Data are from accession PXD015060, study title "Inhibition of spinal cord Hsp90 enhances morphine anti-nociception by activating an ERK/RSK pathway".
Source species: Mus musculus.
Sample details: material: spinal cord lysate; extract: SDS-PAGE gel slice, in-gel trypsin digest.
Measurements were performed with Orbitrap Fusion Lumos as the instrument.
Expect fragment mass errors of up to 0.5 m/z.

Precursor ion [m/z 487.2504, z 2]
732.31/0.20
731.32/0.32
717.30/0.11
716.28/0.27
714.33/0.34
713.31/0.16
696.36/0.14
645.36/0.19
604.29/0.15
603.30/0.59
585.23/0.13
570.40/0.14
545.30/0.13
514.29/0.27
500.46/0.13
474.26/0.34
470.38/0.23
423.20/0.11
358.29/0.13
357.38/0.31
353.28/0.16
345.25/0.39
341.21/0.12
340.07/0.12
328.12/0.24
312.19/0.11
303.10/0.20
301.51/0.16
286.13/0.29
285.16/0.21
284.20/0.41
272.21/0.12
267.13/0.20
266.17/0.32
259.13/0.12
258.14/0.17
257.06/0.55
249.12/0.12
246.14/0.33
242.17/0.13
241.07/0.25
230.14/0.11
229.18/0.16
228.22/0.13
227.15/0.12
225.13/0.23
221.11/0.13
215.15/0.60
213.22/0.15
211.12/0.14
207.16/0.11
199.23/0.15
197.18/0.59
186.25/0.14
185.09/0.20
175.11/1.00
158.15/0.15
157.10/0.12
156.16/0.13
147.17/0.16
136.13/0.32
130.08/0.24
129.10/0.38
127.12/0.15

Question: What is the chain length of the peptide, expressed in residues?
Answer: Peptide length = 8 residues.

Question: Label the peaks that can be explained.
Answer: y1 (175.11); a2 (215.15); y5 (603.30); y3 (345.25); y4 (474.26); y2 (246.14); y6 (731.32); b2-18 (225.13); y6-18 (713.31); y5+i (604.29)

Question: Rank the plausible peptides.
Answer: ELQEEVAR
Posterior probability: 90%

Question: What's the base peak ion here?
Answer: You are looking at y1 at m/z 175.11, which corresponds to the last residue (R), charge 1+.

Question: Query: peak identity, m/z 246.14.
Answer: Peak m/z 246.14 -> y2: the last 2 residues (AR), charge 1+.

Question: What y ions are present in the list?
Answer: y1, y2, y3, y4, y5 and y6.